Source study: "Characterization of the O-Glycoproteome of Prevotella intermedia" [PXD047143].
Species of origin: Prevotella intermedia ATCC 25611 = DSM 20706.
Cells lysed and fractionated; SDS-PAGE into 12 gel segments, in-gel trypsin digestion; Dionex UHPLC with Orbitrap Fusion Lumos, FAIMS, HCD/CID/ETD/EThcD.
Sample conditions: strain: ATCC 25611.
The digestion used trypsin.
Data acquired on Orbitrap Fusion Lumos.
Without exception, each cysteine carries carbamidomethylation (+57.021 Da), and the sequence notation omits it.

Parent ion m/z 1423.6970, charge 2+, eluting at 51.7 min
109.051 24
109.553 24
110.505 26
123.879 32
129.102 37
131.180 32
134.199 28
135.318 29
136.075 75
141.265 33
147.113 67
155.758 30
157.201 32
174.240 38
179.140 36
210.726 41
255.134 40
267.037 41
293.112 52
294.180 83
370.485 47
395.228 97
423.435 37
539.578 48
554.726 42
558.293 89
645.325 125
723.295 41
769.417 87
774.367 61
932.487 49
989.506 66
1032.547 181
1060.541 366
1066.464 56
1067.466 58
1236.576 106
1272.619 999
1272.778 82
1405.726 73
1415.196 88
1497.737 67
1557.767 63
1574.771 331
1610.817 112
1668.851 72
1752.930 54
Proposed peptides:
* [Delta:H(2)C(2)]-RGSLLSEYGAPDPQLGLYEESYTFK - 70%
Precursor neutral mass: 2845.379 Da
Peaks accounted for:
109.051 24 ?
109.553 24 ?
110.505 26 ?
123.879 32 ?
129.102 37 y(1)-H2O
131.180 32 ?
134.199 28 ?
135.318 29 ?
136.075 75 imm Y
141.265 33 ?
147.113 67 y(1)
155.758 30 ?
157.201 32 ?
174.240 38 ?
179.140 36 ?
210.726 41 ?
255.134 40 ?
267.037 41 ?
293.112 52 internal EY
294.180 83 y(2)
370.485 47 ?
395.228 97 y(3)
423.435 37 ?
539.578 48 ?
554.726 42 ?
558.293 89 y(4)
645.325 125 y(5)
723.295 41 ?
769.417 87 b(7)
774.367 61 y(6)
932.487 49 b(8)
989.506 66 b(9)
1032.547 181 a(10)
1060.541 366 b(10)
1066.464 56 y(8)
1067.466 58 y(8) M+1
1236.576 106 y(10)
1272.619 999 b(12)
1272.778 82 ?
1405.726 73 ?
1415.196 88 precursor-NH3²⁺
1497.737 67 b(14)
1557.767 63 ?
1574.771 331 y(13)
1610.817 112 b(15)
1668.851 72 ?
1752.930 54 ?